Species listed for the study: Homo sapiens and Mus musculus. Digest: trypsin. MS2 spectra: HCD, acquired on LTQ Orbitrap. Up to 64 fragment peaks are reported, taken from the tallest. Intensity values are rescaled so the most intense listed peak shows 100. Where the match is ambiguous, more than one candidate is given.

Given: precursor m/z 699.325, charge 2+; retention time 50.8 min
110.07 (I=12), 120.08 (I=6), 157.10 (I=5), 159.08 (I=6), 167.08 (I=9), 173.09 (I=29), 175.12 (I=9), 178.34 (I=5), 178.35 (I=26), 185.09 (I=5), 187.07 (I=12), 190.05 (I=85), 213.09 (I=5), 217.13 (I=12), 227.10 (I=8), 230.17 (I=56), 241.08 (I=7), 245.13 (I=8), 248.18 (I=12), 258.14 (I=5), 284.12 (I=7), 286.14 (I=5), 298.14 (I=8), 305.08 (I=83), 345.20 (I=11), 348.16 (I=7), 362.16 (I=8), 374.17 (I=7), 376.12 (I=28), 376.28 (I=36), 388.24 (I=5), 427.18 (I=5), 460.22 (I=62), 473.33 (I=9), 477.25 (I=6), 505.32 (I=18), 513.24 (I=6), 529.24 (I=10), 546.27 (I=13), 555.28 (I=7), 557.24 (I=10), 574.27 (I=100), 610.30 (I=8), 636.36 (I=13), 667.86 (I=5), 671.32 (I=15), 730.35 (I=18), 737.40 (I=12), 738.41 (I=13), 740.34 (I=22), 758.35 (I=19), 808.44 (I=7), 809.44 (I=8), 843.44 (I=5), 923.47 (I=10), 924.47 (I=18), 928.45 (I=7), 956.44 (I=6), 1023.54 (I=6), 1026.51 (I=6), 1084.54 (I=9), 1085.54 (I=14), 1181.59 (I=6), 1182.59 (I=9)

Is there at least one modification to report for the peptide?
Reportable modification: yes; acetylation on the N-terminus, oxidation on M1 and a TMT 6/10/11-plex tag on K10.

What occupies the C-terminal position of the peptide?
Lysine, written K.

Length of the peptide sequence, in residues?
10 residues in total.

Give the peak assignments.
b(1)	190.05
whole tag	230.17
b(2)-64	241.08
int. DAV	286.14
b(2)	305.08
b(3)	376.12
y(1)	376.28
y(2)	505.32
y(3)	636.36
y(4)	737.40
y(5)	808.44
y(6)	923.47

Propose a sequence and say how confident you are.
[Acetyl]-M[Oxidation]DAVDATMEK[TMT6plex], probability 99%

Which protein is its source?
Calcyphosin (CAPS, Q13938, Homo sapiens), residues 87 to 96.

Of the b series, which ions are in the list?
b1, b2 and b3.

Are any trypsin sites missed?
No missed sites.